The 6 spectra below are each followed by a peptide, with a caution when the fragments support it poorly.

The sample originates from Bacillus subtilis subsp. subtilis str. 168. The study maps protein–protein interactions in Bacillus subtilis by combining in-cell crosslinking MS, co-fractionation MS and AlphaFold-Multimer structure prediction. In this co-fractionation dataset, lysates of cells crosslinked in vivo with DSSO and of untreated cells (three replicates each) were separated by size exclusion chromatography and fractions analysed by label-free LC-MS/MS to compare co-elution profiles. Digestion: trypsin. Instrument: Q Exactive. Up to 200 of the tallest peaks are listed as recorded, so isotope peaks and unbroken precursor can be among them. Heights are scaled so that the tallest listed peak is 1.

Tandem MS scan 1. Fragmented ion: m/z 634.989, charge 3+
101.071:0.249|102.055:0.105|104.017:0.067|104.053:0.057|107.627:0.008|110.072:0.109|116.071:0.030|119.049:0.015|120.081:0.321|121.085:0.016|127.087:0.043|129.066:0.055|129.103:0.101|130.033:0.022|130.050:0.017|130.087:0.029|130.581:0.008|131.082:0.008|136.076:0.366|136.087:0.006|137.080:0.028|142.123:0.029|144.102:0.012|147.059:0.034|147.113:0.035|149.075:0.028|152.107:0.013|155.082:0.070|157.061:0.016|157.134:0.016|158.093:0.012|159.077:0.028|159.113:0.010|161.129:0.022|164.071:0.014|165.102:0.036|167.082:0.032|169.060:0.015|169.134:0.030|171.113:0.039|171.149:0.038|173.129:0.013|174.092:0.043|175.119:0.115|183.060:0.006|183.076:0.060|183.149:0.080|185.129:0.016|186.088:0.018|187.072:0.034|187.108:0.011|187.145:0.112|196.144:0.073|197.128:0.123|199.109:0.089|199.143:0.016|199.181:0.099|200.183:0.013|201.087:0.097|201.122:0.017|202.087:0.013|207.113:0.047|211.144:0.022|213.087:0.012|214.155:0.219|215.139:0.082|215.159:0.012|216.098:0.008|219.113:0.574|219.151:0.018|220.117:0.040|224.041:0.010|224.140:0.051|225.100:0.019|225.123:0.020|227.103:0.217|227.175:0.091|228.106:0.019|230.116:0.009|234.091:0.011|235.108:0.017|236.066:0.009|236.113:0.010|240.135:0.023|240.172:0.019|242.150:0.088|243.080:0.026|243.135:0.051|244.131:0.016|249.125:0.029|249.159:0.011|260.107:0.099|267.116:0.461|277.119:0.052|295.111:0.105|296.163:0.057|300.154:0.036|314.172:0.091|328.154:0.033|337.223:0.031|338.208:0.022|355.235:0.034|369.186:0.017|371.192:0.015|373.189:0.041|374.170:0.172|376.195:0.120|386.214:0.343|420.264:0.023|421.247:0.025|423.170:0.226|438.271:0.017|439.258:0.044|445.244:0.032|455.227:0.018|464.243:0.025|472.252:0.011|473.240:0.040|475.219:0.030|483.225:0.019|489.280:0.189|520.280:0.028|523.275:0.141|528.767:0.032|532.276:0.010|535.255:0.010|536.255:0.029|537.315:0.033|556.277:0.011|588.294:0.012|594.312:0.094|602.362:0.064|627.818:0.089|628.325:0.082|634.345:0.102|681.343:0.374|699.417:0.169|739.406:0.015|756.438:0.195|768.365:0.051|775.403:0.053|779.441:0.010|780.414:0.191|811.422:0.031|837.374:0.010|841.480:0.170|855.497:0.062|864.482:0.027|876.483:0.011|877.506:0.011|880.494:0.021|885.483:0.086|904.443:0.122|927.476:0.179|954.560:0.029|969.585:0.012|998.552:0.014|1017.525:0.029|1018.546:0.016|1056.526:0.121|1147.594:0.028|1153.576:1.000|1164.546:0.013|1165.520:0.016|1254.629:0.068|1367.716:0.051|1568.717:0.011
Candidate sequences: not identified

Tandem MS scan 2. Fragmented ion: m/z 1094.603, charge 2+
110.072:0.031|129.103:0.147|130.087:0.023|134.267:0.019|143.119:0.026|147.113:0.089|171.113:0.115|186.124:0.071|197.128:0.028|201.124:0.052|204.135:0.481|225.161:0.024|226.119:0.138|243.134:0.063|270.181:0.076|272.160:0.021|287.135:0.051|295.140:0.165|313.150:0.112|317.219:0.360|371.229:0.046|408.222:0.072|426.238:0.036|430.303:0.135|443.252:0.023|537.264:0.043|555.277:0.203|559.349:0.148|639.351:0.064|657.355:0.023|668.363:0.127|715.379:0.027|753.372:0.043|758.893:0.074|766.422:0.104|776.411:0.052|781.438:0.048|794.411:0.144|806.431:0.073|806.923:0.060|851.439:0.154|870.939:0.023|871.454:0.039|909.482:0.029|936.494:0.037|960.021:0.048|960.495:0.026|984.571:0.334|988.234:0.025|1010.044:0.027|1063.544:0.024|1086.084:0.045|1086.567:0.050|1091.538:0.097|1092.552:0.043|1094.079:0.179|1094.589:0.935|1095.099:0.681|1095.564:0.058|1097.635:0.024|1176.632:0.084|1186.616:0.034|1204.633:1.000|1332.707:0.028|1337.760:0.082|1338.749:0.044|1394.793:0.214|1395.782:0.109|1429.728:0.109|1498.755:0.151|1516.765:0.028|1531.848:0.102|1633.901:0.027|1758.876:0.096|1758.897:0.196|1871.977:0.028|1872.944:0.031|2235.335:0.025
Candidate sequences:
1. VAVTGQTHGPE(me)LPQSIELIGK	0.90
Matched peaks: 110.072 Imm-H, 129.103 y(1)-H2O, 130.087 y(1)-NH3, 143.119 a(2), 147.113 y(1), 171.113 b(2), 186.124 y(2)-H2O, 201.124 int(VT), 204.135 y(2), 226.119 int(PQ), 243.134 int(IE), 270.181 b(3), 272.160 int(AVT), 287.135 int(TGQ), 295.140 int(PQS-H2O), 313.150 int(PQS), 317.219 y(3), 371.229 b(4), 426.238 int(LPQS), 430.303 y(4), 443.252 int(SIEL), 537.264 b(11)-H2O^2+, 555.277 int(PQSIE), 559.349 y(5), 639.351 b(7)-H2O, 657.355 b(7), 668.363 int(PQSIEL), 715.379 b(14)^2+, 758.893 b(15)^2+, 766.422 y(14)^2+, 776.411 b(8)-H2O, 794.411 b(8), 806.431 b(16)-H2O^2+, 806.923 b(16)-NH3^2+, 851.439 b(9), 870.939 b(17)-H2O^2+, 871.454 b(17)-NH3^2+, 909.482 y(17)^2+, 936.494 b(18)^2+, 960.021 y(18)^2+, 984.571 y(9), 1086.084 precursor-NH3^2+, 1091.538 b(11), 1176.632 a(12), 1186.616 b(12)-H2O, 1204.633 b(12), 1337.760 y(12), 1394.793 y(13), 1429.728 b(14), 1498.755 b(15)-H2O, 1516.765 b(15), 1531.848 y(14), 1758.897 b(17), 1871.977 b(18)

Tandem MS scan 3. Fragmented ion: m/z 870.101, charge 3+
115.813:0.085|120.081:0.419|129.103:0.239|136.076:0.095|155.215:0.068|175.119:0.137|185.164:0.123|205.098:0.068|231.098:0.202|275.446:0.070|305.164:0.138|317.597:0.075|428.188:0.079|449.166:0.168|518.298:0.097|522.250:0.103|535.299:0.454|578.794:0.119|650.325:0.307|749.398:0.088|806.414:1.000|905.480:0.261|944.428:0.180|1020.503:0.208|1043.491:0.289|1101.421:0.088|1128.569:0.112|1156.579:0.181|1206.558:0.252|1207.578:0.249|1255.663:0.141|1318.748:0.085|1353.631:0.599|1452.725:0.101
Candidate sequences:
1. TELKNDENVLVFGEDVGVN(deam)GGVFR	0.99
Matched peaks: 120.081 Imm-F, 175.119 y(1), 205.098 int(FG), 231.098 b(2), 305.164 y(2)-NH3, 449.166 int(FGED), 522.250 b(9)^2+, 535.299 y(5), 578.794 b(10)^2+, 650.325 y(6), 749.398 y(7), 806.414 y(8), 905.480 y(9), 944.428 b(8), 1020.503 y(10), 1043.491 b(9), 1156.579 b(10), 1206.558 y(12), 1255.663 b(11), 1353.631 y(13), 1452.725 y(14)

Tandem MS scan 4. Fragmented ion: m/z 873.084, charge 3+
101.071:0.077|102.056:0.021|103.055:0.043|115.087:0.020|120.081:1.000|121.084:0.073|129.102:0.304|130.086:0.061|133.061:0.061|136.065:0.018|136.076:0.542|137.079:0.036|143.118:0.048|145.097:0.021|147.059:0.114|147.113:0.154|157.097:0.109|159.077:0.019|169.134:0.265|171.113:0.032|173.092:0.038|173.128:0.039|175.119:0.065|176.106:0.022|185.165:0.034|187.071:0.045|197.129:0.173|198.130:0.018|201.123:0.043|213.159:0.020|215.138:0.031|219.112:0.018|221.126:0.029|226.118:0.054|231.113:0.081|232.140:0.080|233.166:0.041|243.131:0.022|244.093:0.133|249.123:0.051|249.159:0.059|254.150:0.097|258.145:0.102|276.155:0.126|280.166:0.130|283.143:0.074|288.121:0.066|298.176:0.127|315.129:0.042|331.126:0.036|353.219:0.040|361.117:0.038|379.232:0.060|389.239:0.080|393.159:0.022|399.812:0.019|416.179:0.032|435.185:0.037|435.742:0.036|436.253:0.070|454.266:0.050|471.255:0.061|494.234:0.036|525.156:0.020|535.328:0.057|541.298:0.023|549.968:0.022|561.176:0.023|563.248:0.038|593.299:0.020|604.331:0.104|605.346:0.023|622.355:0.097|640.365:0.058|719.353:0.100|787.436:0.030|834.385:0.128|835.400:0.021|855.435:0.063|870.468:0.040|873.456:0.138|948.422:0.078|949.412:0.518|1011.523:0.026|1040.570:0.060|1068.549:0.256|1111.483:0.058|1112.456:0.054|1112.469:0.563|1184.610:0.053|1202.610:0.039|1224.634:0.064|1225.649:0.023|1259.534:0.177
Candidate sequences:
1. GVPVTVGSVFTADQFYN(deam)DDSQIEK	0.95
Matched peaks: 101.071 Imm-Q, 102.056 Imm-E, 120.081 Imm-F, 121.084 Imm-F iso1, 129.102 a(2), 130.086 y(1)-NH3, 136.076 Imm-Y, 137.079 Imm-Y iso1, 145.097 int(TA-CO), 147.113 y(1), 157.097 b(2), 159.077 int(AD-CO), 169.134 int(VP-CO), 173.092 int(TA), 173.128 int(VT-CO), 187.071 int(AD), 197.129 int(VP), 198.130 int(VP) iso1, 201.123 int(VT), 221.126 int(FT-CO), 231.113 int(FT-H2O), 244.093 int(DQ), 249.123 int(FT), 254.150 b(3), 258.145 y(2)-H2O, 276.155 y(2), 280.166 int(PVT-H2O), 288.121 int(TAD), 298.176 int(PVT), 315.129 int(ADQ), 331.126 int(DSQ), 353.219 b(4), 389.239 y(3), 416.179 int(TADQ), 435.185 int(FTAD), 436.253 b(5)-H2O, 454.266 b(5), 535.328 b(6)-H2O, 541.298 int(PVTVGS), 604.331 y(5), 719.353 y(6), 834.385 y(7), 949.412 y(8), 1112.469 y(9), 1259.534 y(10)

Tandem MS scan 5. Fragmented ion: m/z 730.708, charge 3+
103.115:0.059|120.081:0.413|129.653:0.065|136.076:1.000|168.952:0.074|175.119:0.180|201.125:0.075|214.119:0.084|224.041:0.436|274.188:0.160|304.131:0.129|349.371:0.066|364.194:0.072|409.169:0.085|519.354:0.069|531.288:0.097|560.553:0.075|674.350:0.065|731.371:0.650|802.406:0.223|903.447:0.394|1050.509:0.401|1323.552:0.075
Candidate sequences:
1. ASYSLLGLATYFTAGE(me)QEVR	0.35
Matched peaks: 120.081 Imm-F, 136.076 Imm-Y, 175.119 y(1), 201.125 int(SL), 274.188 y(2), 304.131 b(3)-H2O, 409.169 b(4), 531.288 y(4), 674.350 y(5), 802.406 y(7), 903.447 y(8), 1050.509 y(9)

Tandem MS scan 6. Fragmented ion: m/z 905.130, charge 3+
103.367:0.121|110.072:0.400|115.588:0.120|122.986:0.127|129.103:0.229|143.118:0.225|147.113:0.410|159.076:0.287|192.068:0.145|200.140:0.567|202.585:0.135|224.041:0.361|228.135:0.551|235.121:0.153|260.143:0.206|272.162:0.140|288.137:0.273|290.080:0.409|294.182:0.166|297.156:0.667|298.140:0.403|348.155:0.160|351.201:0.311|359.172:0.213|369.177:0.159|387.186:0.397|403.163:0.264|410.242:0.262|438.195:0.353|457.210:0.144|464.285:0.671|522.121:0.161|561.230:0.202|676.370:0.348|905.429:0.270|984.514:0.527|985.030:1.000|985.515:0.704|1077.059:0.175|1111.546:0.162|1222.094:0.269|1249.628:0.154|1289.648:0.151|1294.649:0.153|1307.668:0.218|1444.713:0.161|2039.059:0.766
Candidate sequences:
1. TGIDC[+71.0371]LAPALGSVHGPYKGEPN[+0.9840]LGFK	0.90
Matched peaks: 110.072 Imm-H, 129.103 y(1)-H2O, 147.113 y(1), 159.076 b(2), 272.162 b(3), 294.182 y(2), 351.201 y(3), 359.172 int(C[+71.0371]LA), 369.177 b(4)-H2O, 387.186 b(4), 403.163 int(IDC[+71.0371]), 464.285 y(4), 561.230 b(5), 676.370 y(6), 985.030 y(19)^2+, 1077.059 y(21)^2+, 1289.648 y(12)-H2O, 1307.668 y(12), 1444.713 y(13)